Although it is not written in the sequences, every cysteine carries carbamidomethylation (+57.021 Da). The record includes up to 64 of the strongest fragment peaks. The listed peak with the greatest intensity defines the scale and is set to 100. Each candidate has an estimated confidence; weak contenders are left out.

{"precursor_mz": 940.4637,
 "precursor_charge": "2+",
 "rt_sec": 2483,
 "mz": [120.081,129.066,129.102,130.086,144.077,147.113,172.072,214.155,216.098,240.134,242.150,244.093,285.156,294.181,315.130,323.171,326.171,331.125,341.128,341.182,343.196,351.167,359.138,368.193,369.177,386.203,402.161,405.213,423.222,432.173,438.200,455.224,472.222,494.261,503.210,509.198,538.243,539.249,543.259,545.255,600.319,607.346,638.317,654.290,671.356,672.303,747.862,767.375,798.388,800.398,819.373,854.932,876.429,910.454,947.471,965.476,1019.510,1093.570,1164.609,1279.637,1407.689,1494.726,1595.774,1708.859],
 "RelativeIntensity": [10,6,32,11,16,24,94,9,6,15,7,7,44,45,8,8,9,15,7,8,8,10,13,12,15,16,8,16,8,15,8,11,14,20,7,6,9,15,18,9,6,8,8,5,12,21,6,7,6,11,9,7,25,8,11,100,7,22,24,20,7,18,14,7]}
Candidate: [Carbamyl]-QLTSQDAKPTCLAEFK
Chance of being right: 99%
Modifications: carbamylation on the N-terminus; Chemical formula: C80H130N22O28S; Calculated mass: 1878.9146 Da; Precursor mass error: -0.9 ppm; Share of listed intensity explained: 77%; Source protein: Protein-tyrosine kinase 2-beta (PTK2B, Q14289); Position in protein: 288-303; Taxon: Homo sapiens; Measured neutral mass: 1878.913 Da
What each peak is: imm(F) 120.081, y1-H2O 129.102, y1-NH3 130.086, a1 144.077, y1 147.113, b1 172.072, internal SQ 216.098, internal QD 244.093, b2 285.156, y2 294.181, internal QDA 315.130, internal SQD 331.125, internal PTC-H2O 341.128, internal PTC 359.138, b3-H2O 368.193, b3-NH3 369.177, b3 386.203, internal SQDA 402.161, y3-H2O 405.213, y3 423.222, internal TSQD 432.173, b4-H2O 455.224, internal PTCL 472.222, y4 494.261, internal PTCLA 543.259, y5 607.346, internal PTCLAE 672.303, y13++ 747.862, y6 767.375, y14++ 798.388, y15++ 854.932, y8-H2O 947.471, y8 965.476, y9 1093.570, y10 1164.609, y11 1279.637, y12 1407.689, y13 1494.726, y14 1595.774, y15 1708.859

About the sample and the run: The material is from Homo sapiens. Conditions of this sample: clinical group: histologically normal; time: adult; material: natural killer cells; extract: basic reversed-phase peptide fractionation; method: basic reversed-phase fractionation, LTQ Orbitrap Elite; fraction: 27. The protein sample was treated with trypsin for digestion. Note that fragmentation was by HCD.